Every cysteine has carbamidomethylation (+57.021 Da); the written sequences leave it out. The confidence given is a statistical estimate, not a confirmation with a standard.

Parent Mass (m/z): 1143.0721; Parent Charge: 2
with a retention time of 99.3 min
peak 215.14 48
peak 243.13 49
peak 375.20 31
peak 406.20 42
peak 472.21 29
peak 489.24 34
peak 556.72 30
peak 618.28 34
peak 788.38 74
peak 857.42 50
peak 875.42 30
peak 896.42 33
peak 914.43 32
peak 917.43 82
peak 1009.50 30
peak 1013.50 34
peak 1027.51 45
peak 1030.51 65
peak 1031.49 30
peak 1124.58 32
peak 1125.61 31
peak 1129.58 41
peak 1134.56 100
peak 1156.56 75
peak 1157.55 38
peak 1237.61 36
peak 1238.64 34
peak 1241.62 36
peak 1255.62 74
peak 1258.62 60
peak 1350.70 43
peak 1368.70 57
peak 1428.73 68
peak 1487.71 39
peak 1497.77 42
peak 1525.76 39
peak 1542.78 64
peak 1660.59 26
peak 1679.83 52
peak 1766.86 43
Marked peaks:
215.14,a2
243.13,b2
375.20,y3
406.20,b3
472.21,y4-17
489.24,y4
618.28,y5
788.38,y7
857.42,b7
875.42,y16-17^2
896.42,b8-18
914.43,b8
917.43,y8
1009.50,b9-18
1013.50,y9-17
1027.51,b9
1030.51,y9
1129.58,y10
1134.56,prec-17^2
1156.56,b10
1237.61,b11-18
1241.62,y11-17
1255.62,b11
1258.62,y11
1350.70,b12-18
1368.70,b12
1428.73,y13
1497.77,b13
1525.76,y14-17
1542.78,y14
1679.83,y15
1766.86,y16
Best hit: ELYLSHNGIEVIEGLENNNK, probability 99%
Chemical formula: C99H157N27O35 | Precursor mass error: -1.7 ppm | From protein: Protein phosphatase 1 regulatory subunit 7 (PPP1R7, Q15435) | Location: 256-275 | Organism: Homo sapiens | Precursor neutral mass: 2284.130 Da | Order not fixed by the main ion series: E1-L2, G14-L15, N18-K20

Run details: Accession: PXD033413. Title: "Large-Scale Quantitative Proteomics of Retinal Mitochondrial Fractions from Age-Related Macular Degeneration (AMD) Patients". Source organism: Homo sapiens. Recorded for this sample: material: retinal pigment epithelium, organelle-enriched fraction; clinical group: early AMD (Minnesota Grading System stage 2). Proteolytic enzyme: trypsin. What were the spectra measured on? Orbitrap Fusion Lumos.